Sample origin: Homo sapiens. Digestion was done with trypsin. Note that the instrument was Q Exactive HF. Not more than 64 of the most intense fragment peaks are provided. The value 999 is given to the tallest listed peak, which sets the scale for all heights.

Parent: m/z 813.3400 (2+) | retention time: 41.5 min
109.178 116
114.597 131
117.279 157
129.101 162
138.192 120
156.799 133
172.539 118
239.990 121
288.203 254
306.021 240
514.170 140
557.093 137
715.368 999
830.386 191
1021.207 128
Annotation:
y2	288.203
y6	715.368
y7	830.386
Call: ESDSMM(ox)VDPTNDIR (35%) / ESDSM(ox)MVDPTNDIR (25%)
The peaks do not settle the modification site.
Neutral mass: 1624.665 Da